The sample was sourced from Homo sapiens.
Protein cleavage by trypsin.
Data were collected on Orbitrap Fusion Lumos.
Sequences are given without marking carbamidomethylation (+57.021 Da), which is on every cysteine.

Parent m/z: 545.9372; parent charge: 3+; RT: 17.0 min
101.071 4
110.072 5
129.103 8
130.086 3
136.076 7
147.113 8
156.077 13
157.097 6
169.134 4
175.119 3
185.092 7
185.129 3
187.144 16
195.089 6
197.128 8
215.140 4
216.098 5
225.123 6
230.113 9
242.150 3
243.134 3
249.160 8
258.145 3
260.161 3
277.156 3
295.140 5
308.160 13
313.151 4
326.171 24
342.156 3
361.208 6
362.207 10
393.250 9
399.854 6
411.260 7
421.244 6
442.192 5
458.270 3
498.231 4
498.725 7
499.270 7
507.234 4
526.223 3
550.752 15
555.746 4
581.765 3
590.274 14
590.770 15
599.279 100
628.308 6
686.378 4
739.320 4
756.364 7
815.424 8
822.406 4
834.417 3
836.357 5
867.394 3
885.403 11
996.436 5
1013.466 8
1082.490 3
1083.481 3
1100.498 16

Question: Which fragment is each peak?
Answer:
m/z 147.113: y1+ +K
m/z 362.207: y3+ +SQ
m/z 628.308: y5+ +EH
m/z 756.364: y6+ +Q
m/z 885.403: y7+ +E
m/z 1013.466: y8+ +Q
m/z 507.234: y8++
m/z 1100.498: y9+ +S
m/z 550.752: y9++
m/z 599.279: y10++ +P
m/z 225.123: b2+ +(-17.03)-QI
m/z 326.171: b3+ +T
m/z 129.103: y1-H2O+
m/z 130.086: y1-NH3+
m/z 258.145: y2-NH3+
m/z 867.394: y7-H2O+
m/z 996.436: y8-NH3+
m/z 498.231: y8-H2O++
m/z 498.725: y8-NH3++
m/z 1082.490: y9-H2O+
m/z 1083.481: y9-NH3+
m/z 590.274: y10-H2O++
m/z 590.770: y10-NH3++
m/z 308.160: b3-H2O+
m/z 421.244: b4-H2O+
m/z 197.128: a2+
m/z 157.097: internal-PS-CO
m/z 185.092: internal-PS
m/z 187.144: internal-IT-CO
m/z 215.140: internal-IT
m/z 216.098: internal-SQ
m/z 295.140: internal-PSQ-H2O
m/z 313.151: internal-PSQ
m/z 442.192: internal-PSQE
m/z 101.071: Imm-Q
m/z 110.072: Imm-H

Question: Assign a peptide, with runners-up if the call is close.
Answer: (-17.03)-QITIPSQEQEHSQK (confidence 99%)